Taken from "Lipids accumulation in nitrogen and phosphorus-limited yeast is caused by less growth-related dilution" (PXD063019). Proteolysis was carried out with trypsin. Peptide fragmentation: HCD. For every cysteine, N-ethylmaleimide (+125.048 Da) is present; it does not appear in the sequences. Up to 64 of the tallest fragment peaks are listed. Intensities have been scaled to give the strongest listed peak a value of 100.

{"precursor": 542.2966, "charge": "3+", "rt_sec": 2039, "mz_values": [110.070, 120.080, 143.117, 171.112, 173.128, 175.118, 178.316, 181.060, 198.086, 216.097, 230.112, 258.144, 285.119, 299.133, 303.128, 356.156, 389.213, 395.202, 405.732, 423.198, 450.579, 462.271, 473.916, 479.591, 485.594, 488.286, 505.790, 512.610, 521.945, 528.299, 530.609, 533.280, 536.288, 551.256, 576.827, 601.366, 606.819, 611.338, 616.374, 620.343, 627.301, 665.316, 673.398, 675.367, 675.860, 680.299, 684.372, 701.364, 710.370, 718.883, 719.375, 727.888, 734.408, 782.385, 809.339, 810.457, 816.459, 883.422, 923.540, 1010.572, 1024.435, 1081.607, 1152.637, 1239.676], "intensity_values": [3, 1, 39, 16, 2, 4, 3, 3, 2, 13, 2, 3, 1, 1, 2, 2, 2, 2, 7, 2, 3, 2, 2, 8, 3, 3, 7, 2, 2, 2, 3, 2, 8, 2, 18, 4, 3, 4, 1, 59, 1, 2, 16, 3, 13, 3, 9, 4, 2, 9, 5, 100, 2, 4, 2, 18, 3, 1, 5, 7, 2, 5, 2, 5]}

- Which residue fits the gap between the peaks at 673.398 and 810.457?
  The observed gap, 137.059, agrees with the residue mass of histidine (H), 137.059.

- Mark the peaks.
  175.118 y_1 | 616.374 y_5 | 673.398 y_6 | 810.457 y_7 | 405.732 y_7^2 | 923.540 y_8 | 462.271 y_8^2 | 1010.572 y_9 | 505.790 y_9^2 | 1081.607 y_10 | 1152.637 y_11 | 576.827 y_11^2 | 1239.676 y_12 | 620.343 y_12^2 | 684.372 y_13^2 | 727.888 y_14^2 | 485.594 y_14^3 | 171.112 b_2 | 258.144 b_3 | 611.338 y_12-H2O^2 | 675.367 y_13-H2O^2 | 675.860 y_13-NH3^2 | 718.883 y_14-H2O^2 | 719.375 y_14-NH3^2 | 143.117 a_2 | 536.288 precursor-H2O^3 | 198.086 int SQ-H2O | 216.097 int SQ | 230.112 int QT | 285.119 int SQS-H2O | 303.128 int SQS | 395.202 int SIHG | 110.070 imm. H

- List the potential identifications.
  AVSQSAASIHGQTLVR - very high